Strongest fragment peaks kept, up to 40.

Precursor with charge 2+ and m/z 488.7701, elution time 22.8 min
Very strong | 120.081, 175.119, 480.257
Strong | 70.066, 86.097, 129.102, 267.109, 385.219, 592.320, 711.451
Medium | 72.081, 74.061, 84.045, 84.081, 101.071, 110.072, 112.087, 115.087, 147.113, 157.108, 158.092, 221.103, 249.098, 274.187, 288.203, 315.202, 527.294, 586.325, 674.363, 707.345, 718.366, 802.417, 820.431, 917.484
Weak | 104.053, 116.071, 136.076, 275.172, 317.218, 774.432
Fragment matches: y1 at 175.119; y5 at 592.320; y6 at 707.345; y7 at 820.431; b3 at 385.219; b5 at 527.294; b6 at 674.363; b7 at 802.417; y1-H2O at 157.108; y1-NH3 at 158.092; precursor-NH3^2+ at 480.257; immonium Q-NH3 at 84.045; immonium L/I at 86.097; immonium Q at 101.071; immonium R-NH3 at 112.087; immonium F at 120.081
Best match: RLDAAFQR
Confidence: 0.99
Competing matches: n/a
Mods: none
Share of listed intensity explained: 55%
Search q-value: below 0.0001

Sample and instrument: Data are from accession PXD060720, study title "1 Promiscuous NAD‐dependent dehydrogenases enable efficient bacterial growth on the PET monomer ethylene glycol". The material is from Paracoccus denitrificans SD1. The sample: material: cells. The peptides result from digestion with trypsin. The instrument was Orbitrap Exploris 480, and the fragmentation method was HCD.